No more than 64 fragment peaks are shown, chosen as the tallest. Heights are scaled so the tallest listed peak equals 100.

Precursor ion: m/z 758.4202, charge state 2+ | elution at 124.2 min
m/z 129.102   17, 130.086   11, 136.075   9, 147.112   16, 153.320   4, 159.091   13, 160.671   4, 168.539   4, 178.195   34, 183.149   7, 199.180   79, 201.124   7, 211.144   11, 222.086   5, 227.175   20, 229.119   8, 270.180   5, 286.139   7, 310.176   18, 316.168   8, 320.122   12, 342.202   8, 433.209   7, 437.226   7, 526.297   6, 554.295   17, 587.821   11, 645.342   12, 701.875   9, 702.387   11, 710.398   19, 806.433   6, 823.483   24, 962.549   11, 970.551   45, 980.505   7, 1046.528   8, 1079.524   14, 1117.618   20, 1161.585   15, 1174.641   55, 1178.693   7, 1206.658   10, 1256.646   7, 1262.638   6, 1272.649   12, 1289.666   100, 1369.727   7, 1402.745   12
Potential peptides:
  LLDGFFIRPFYK (confidence 99%)
Mods: none; Elemental formula: C77H110N16O16; Calculated monoisotopic mass: 1514.8286 Da; Matched intensity: 76%; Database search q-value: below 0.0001; Neutral mass: 1514.826 Da; Order taken from the database: P9-F10
Ions assigned:
m/z 129.102   17 "y1-H2O", 130.086   11 "y1-NH3", 136.075   9 "imm. Y", 147.112   16 "y1", 153.320   4 "?", 159.091   13 "?", 160.671   4 "?", 168.539   4 "?", 178.195   34 "?", 183.149   7 "?", 199.180   79 "a2", 201.124   7 "internal LD-CO", 211.144   11 "?", 222.086   5 "?", 227.175   20 "b2", 229.119   8 "internal LD", 270.180   5 "?", 286.139   7 "internal LDG", 310.176   18 "y2", 316.168   8 "?", 320.122   12 "internal DGF", 342.202   8 "b3", 433.209   7 "internal LDGF", 437.226   7 "?", 526.297   6 "?", 554.295   17 "y4", 587.821   11 "y9 2+", 645.342   12 "y10 2+", 701.875   9 "y11 2+", 702.387   11 "?", 710.398   19 "y5", 806.433   6 "?", 823.483   24 "y6", 962.549   11 "b8", 970.551   45 "y7", 980.505   7 "?", 1046.528   8 "?", 1079.524   14 "?", 1117.618   20 "y8", 1161.585   15 "?", 1174.641   55 "y9", 1178.693   7 "?", 1206.658   10 "b10", 1256.646   7 "?", 1262.638   6 "?", 1272.649   12 "y10-NH3", 1289.666   100 "y10", 1369.727   7 "b11", 1402.745   12 "y11"

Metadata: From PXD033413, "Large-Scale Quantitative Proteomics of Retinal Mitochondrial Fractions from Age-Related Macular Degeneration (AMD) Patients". Material from Homo sapiens was analysed. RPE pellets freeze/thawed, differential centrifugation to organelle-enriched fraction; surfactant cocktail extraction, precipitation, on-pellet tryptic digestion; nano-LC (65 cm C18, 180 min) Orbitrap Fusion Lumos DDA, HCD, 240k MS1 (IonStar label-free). Sample conditions: material: retinal pigment epithelium, organelle-enriched fraction; clinical group: early AMD (Minnesota Grading System stage 2). Digestion protease: trypsin. Acquisition was done on Orbitrap Fusion Lumos.